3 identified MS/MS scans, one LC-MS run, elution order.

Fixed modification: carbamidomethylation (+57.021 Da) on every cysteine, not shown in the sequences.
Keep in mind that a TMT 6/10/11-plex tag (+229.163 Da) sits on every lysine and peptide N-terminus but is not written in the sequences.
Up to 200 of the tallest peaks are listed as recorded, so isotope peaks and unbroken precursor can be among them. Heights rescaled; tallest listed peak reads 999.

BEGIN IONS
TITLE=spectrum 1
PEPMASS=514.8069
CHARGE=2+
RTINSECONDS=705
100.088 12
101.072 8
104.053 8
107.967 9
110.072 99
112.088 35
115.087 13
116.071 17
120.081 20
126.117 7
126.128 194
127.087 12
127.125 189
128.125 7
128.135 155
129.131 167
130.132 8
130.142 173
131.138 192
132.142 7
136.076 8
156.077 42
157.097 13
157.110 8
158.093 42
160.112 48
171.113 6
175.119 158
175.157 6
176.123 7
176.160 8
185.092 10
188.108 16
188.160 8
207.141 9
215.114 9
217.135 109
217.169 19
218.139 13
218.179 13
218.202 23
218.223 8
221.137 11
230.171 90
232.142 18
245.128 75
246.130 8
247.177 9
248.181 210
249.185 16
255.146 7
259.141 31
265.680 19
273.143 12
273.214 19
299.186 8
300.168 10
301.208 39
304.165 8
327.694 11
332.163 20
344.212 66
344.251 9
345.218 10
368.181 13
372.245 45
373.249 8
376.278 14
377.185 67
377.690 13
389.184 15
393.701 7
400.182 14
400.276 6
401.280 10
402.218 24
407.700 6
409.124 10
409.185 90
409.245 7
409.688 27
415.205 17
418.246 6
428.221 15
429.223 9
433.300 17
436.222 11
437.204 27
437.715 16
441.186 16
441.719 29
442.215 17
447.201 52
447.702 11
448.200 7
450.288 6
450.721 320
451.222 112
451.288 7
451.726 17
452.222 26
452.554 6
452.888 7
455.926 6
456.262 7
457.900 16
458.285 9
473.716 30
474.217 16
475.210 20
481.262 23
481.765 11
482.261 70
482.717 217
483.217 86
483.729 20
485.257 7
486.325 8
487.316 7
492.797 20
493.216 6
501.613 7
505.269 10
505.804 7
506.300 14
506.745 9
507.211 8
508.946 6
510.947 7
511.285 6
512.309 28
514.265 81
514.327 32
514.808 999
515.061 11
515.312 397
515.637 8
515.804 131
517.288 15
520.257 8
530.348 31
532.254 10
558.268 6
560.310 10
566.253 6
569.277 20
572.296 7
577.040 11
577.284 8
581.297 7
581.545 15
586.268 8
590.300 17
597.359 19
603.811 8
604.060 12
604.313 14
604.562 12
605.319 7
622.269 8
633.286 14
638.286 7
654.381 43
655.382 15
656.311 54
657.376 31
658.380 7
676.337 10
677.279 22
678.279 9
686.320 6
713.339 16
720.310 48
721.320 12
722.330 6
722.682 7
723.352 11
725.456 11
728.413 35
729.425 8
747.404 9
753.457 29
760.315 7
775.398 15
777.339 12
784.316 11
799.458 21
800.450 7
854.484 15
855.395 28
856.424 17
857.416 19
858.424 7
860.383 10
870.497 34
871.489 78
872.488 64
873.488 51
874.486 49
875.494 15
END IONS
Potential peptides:
1) AAPQGVTR | confident, 99%
Error: +1.5 ppm | Matched intensity: 45% | Bonds covered: 7 of 7
Assignments: immonium Q at 101.072, immonium R-NH3 at 112.088, reporter at 126.117, reporter at 126.128, reporter at 127.125, reporter at 128.125, reporter at 128.135, reporter at 129.131, reporter at 130.132, reporter at 130.142, reporter at 131.138, reporter isotope at 132.142, y1-H2O at 157.110, y1-NH3 at 158.093, y1 at 175.119, y1 isotope at 176.123, whole tag at 230.171, y2-NH3 at 259.141, a1 at 273.214, b1 at 301.208, a2 at 344.251, b2 at 372.245, b2 isotope at 373.249, b3-H2O at 451.288, p-H2O++ at 505.804, p-NH3++ at 506.300, p++ at 514.808, p++ isotope at 515.312, y5 at 560.310, b4 at 597.359, b5 at 654.381, b5 isotope at 655.382, y6 at 657.376, y6 isotope at 658.380, a6 at 725.456, y7 at 728.413, b6 at 753.457, b7 at 854.484

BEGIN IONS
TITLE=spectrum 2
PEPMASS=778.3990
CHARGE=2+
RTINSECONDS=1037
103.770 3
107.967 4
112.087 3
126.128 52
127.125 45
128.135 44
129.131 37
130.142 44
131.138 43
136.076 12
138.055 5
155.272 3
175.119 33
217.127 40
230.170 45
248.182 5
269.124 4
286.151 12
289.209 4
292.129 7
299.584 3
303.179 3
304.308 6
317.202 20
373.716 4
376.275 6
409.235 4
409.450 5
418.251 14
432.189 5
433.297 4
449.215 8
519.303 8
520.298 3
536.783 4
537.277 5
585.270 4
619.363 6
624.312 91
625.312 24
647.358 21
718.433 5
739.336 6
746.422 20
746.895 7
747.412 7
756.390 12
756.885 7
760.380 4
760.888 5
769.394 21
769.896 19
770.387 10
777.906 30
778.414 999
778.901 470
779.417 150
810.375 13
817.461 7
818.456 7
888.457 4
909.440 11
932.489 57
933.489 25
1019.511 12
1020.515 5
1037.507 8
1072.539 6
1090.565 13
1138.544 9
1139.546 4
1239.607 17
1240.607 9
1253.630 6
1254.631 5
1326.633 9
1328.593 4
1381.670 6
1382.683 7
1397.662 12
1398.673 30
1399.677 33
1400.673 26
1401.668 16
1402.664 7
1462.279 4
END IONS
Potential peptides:
1) STTQVADSAYQR | confident, 99%
Error: -0.4 ppm | Matched intensity: 31% | Bonds covered: 11 of 11
Assignments: immonium R-NH3 at 112.087, reporter at 126.128, reporter at 127.125, reporter at 128.135, reporter at 129.131, reporter at 130.142, reporter at 131.138, immonium Y at 136.076, y1 at 175.119, whole tag at 230.170, y2-NH3 at 286.151, a1 at 289.209, int YQ at 292.129, y2 at 303.179, b1 at 317.202, b2 at 418.251, y3-NH3 at 449.215, b3 at 519.303, y4 at 537.277, a4 at 619.363, y5 at 624.312, y5 isotope at 625.312, b4 at 647.358, a5 at 718.433, y6 at 739.336, b5 at 746.422, p-H2O++ at 769.394, p-H2O++ isotope at 769.896, y7 at 810.375, b6 at 817.461, y8 at 909.440, b7 at 932.489, b7 isotope at 933.489, b8 at 1019.511, b8 isotope at 1020.515, y9 at 1037.507, b9-H2O at 1072.539, b9 at 1090.565, y10 at 1138.544, y10 isotope at 1139.546, y11 at 1239.607, y11 isotope at 1240.607, b10 at 1253.630, b10 isotope at 1254.631, b11 at 1381.670, b11 isotope at 1382.683

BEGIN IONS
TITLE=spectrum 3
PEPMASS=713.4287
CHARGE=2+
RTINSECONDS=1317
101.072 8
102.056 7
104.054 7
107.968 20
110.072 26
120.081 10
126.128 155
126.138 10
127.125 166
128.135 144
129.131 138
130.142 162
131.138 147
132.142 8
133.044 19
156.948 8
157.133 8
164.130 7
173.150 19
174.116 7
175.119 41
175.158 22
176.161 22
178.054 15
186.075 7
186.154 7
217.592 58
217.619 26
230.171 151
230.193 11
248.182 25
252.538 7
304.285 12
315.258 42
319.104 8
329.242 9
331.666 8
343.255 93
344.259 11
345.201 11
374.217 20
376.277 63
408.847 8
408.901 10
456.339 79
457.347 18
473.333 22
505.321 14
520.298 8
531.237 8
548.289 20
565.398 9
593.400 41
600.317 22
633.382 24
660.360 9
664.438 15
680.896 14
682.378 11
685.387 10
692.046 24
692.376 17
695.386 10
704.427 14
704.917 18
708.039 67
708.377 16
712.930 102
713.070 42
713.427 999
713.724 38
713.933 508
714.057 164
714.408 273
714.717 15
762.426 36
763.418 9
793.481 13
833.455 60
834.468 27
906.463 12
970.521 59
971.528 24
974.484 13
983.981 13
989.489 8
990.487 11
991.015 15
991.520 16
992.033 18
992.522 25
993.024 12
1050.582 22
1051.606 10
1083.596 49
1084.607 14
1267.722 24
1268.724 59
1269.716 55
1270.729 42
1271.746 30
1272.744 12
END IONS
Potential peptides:
1) ILHAEQEK | confident, 99%
Error: +2.5 ppm | Matched intensity: 65% | Bonds covered: 7 of 7
Assignments: immonium Q at 101.072, immonium E at 102.056, immonium H at 110.072, reporter at 126.128, reporter at 127.125, reporter at 128.135, reporter at 129.131, reporter at 130.142, reporter at 131.138, reporter isotope at 132.142, whole tag at 230.171, a1 at 315.258, b1 at 343.255, b1 isotope at 344.259, y1 at 376.277, b2 at 456.339, y2 at 505.321, b3 at 593.400, y3 at 633.382, b4 at 664.438, p-H2O++ at 704.427, p-NH3++ at 704.917, p++ at 713.427, p++ isotope at 713.933, y4 at 762.426, b5 at 793.481, y5 at 833.455, y6 at 970.521, y6 isotope at 971.528, b7 at 1050.582, y7 at 1083.596, y7 isotope at 1084.607

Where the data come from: Sample species: Rattus norvegicus. Recorded for this sample: material: adenohypophysis; multiplexed conditions: negative control and GnRH (gonadorelin) treated. The proteins were cleaved with trypsin. Instrument and fragmentation method: Q Exactive HF, HCD.